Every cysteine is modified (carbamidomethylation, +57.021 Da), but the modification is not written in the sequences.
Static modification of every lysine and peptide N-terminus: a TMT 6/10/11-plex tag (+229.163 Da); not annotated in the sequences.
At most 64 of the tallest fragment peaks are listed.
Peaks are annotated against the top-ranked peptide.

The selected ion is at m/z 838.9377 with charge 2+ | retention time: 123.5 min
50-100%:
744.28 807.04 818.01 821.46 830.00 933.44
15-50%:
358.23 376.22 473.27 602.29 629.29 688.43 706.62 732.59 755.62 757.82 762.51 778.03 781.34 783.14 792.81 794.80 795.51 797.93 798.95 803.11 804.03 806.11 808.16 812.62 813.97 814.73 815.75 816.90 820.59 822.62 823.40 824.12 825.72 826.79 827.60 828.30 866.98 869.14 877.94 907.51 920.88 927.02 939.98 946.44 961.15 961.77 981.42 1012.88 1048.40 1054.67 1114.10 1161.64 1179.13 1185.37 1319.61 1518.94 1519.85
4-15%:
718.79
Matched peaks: 933.44: y7; 1048.40: y8; 1161.64: y9; 1319.61: y11; 358.23: b1; 629.29: b4; 744.28: b5; 907.51: b6; 1054.67: b7; 1185.37: b8; 830.00: precursor-H2O^2+
ID: QSALDYFMFAVR, 0.99
Mods: only the fixed ones; Elemental formula: C75[13C]4H118N17[15N]O20S; Calculated mass: 1675.8595 Da; Intensity explained: 25%; Species: Homo sapiens; Measured neutral mass: 1675.861 Da; Order not fixed by the main ion series: S2-A3, F9-R12

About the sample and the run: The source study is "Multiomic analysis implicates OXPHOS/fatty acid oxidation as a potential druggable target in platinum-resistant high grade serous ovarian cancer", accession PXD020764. The biological source of the sample is Homo sapiens. Sample details: material: cells; health: high grade serous ovarian cancer; extract: acetyl-lysine peptide enrichment (acetylome); multiplexed conditions: cell line pairs (platinum-sensitive and resistant), carboplatin 8 h, 24 h or vehicle, plus bridge channel. The proteins underwent trypsin digestion. For these measurements the instrument was Orbitrap Fusion and fragmentation was done by CID. MS2 resolution: low (0.5 m/z tolerance).